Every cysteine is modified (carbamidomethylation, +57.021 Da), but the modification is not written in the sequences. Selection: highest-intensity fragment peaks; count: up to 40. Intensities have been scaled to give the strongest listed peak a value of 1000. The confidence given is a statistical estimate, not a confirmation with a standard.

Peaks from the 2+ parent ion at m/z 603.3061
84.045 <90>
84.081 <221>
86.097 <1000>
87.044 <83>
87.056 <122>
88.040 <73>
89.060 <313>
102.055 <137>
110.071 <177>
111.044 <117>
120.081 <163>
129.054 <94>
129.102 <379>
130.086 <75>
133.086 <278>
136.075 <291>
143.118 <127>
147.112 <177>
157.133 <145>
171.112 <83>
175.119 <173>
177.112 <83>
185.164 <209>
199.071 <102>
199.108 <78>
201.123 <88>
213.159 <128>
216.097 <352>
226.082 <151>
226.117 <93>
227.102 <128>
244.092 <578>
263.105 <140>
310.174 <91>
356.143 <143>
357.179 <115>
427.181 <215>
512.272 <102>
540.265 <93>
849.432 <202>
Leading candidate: NEIPEEALYK
ID confidence: 0.90
Could also be: none
Molecular formula: C54H84N12O19; Calculated monoisotopic mass: 1204.5976 Da; Precursor mass error: +0.1 ppm; Share of listed intensity explained: 63%; Backbone bonds with an ion: 4 of 9; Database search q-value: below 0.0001; Residues the ladder does not order: N1-E2, P4-L8
Ion assignments:
imm E-18	84.05
imm K-17	84.08
imm L/I	86.10
a1	87.06
imm E	102.06
y1-18	129.10
y1-17	130.09
imm Y	136.08
y1	147.11
PE-28 internal	199.11
a2	216.10
b2-18	226.08
PE internal	227.10
b2	244.09
y2	310.17
PEE internal	356.14
b3	357.18
PEEA internal	427.18
PEEAL internal	540.27
y7	849.43

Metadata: Derived from Homo sapiens. Conditions of this sample: material: brain-derived extracellular vesicles (prefrontal cortex, post-mortem); clinical group: Alzheimer's disease; extract: enriched-large extracellular vesicles; brain dissociation enzyme: collagenase. For digestion, trypsin was used. Note that the data were acquired on Q Exactive with HCD fragmentation.